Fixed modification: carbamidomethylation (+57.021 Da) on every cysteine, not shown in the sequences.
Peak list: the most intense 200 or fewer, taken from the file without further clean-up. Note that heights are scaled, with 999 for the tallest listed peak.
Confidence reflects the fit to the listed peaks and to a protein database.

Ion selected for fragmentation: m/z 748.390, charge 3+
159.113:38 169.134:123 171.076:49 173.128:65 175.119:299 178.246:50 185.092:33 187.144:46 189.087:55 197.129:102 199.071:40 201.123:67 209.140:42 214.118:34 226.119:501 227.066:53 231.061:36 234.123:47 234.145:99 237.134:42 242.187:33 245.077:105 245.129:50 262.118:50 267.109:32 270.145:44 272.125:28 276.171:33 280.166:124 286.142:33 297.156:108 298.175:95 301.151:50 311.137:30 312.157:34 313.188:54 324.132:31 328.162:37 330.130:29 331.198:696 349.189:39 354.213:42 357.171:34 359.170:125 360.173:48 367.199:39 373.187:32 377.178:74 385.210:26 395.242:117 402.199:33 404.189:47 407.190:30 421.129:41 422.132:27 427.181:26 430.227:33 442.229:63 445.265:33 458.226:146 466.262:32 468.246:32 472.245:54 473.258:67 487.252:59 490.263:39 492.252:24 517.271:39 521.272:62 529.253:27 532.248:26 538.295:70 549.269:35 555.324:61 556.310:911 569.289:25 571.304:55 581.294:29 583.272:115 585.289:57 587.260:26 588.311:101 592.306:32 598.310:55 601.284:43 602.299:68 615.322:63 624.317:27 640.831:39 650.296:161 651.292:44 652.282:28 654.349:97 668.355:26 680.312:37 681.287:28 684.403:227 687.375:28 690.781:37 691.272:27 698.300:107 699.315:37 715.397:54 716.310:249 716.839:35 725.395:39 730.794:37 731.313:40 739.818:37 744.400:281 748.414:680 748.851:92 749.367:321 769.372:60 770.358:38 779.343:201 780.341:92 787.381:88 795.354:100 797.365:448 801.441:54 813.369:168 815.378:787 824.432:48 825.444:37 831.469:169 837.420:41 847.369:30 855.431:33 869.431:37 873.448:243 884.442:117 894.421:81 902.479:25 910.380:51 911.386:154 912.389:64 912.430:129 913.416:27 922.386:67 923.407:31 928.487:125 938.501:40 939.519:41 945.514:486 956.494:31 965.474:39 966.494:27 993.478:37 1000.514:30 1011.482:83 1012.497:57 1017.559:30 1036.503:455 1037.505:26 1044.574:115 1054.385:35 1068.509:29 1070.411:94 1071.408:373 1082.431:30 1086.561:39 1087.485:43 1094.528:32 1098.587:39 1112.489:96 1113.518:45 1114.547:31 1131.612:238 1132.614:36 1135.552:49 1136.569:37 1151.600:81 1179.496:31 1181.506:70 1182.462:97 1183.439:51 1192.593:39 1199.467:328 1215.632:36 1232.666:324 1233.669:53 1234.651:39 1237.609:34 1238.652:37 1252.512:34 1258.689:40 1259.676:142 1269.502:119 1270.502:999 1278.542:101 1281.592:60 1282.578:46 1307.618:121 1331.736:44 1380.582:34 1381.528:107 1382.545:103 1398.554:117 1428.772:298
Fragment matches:
234.145  y2 +SK
331.198  y3 +P
556.310  y5 +PQ
684.403  y6 +K
831.469  y7 +F
945.514  y8 +N
473.258  y8^2
1044.574  y9 +V
1131.612  y10 +S
1232.666  y11 +T
1331.736  y12 +V
1428.772  y13 +P
245.077  b2 +ED
601.284  b5 +LKD
301.151  b5^2
716.310  b6 +D
815.378  b7 +V
912.430  b8 +P
1011.482  b9 +V
313.188  y3-H2O
442.229  y4-NH3
538.295  y5-H2O
270.145  y5-NH3^2
928.487  y8-NH3
1215.632  y11-NH3
227.066  b2-H2O
468.246  b4-H2O
583.272  b5-H2O
698.300  b6-H2O
797.365  b7-H2O
894.421  b8-H2O
993.478  b9-H2O
1094.528  b10-H2O
640.831  b12-H2O^2
884.442  b16-NH3^2
787.381  a7
169.134  internal VP-CO
171.076  internal TS-H2O
173.128  internal VT-CO
185.092  internal PS
189.087  internal TS
197.129  internal VP
201.123  internal VT
214.118  internal VN
226.119  internal PQ
231.061  internal DD
234.123  internal NF-CO
242.187  internal LK
262.118  internal NF
276.171  internal FK
280.166  internal PVT-H2O
298.175  internal PVT
312.157  internal DVP
330.130  internal DDV
354.213  internal KPQ
385.210  internal PVTS
402.199  internal TSVN
427.181  internal DDVP
458.226  internal KDDV
1132.614  y10 iso1
1233.669  y11 iso1
Best hit: EDLKDDVPVTSVNFKPQPSK (confidence 99%)
PTMs: none
Molecular formula: C99H159N25O34
Matched intensity: 44%
Backbone bonds with an ion: 14 of 19
Protein match: Uncharacterized protein (g.5606, A0A1B6FN51)
Position in protein: 58-77
Order not fixed by the main ion series: E1-D2, L3-D5, P16-Q17, S19-K20

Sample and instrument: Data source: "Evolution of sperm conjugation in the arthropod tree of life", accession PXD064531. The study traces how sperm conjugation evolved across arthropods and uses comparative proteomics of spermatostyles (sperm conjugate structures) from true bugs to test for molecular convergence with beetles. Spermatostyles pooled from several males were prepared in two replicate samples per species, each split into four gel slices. Experimental condition: organism: Cuerna striata; material: spermatostyles (pooled from several males); extract: SDS-PAGE gel slice, in-gel tryptic digest; fraction: gel slice 2. Enzyme used for proteolysis: trypsin. The instrument used was Orbitrap Fusion Lumos.